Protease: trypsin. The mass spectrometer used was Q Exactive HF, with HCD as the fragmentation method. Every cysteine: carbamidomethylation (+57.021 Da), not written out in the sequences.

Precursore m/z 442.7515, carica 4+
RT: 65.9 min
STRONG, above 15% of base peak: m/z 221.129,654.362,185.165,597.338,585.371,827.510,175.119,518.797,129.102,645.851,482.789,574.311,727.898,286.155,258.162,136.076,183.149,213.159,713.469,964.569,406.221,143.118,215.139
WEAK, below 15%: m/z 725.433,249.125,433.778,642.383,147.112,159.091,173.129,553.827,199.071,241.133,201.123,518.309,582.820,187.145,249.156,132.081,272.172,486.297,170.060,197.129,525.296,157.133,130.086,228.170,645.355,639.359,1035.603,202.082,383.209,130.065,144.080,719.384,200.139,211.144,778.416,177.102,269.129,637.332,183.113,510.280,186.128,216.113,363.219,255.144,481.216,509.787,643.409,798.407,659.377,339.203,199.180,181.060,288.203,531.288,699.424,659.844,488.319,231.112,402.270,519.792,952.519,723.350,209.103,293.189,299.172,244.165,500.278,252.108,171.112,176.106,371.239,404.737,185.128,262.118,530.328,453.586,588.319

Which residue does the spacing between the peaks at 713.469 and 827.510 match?
Delta = 114.041; match: asparagine (N) (residue mass 114.043).

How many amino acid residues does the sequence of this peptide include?
16 residues long.

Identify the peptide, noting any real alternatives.
LVTFNSAAHNKPSLIR
Match confidence: 99%

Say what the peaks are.
175.12  y1
185.17  a2
213.16  b2
288.20  y2
293.19  y5^2
482.79  y8^2
488.32  y4
509.79  y9-NH3^2
518.31  y9^2
553.83  y10^2
585.37  y5
597.34  y11^2
645.36  y12-H2O^2
645.85  y12-NH3^2
654.36  y12^2
713.47  y6
719.38  y13-NH3^2
727.90  y13^2
778.42  y14^2
827.51  y7
964.57  y8
1035.60  y9